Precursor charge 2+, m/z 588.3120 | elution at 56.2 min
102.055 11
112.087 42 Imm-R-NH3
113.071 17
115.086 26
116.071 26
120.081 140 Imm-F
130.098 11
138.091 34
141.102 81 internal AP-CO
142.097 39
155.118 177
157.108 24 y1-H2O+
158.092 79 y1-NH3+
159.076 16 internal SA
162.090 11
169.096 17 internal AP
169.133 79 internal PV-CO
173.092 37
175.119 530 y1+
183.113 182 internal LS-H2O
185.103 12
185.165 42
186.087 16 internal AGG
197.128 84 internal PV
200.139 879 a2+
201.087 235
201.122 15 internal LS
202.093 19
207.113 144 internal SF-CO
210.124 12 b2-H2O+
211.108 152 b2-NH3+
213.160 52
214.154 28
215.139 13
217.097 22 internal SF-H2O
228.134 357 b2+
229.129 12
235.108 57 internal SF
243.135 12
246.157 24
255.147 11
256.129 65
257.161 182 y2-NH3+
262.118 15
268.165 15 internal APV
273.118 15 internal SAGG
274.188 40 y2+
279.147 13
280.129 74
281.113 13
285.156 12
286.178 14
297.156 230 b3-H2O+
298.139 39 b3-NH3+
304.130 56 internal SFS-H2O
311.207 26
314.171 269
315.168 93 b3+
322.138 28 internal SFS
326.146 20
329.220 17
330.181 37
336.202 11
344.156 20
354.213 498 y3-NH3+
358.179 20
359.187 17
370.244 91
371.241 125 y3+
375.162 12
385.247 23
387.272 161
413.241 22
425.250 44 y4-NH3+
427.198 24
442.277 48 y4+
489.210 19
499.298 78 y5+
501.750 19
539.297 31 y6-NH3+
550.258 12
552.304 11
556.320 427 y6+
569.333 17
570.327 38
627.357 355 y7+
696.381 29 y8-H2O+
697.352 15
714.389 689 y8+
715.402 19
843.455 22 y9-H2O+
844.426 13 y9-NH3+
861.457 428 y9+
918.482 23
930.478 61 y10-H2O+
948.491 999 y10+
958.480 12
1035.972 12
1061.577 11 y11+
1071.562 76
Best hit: NLSFSAGGAPVR (confidence 99%)
PTMs: none; Formula: C51H82N16O16; Mass error: -0.0 ppm; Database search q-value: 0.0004; Order not fixed by the main ion series: none

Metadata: Organism of origin: Haloferax volcanii. Sample conditions: material: cytoplasmic extract, nickel affinity eluate; extract: His6-tag co-affinity isolation, tryptic digest. The protease here was trypsin. Data were collected with HCD fragmentation on LTQ Orbitrap Velos.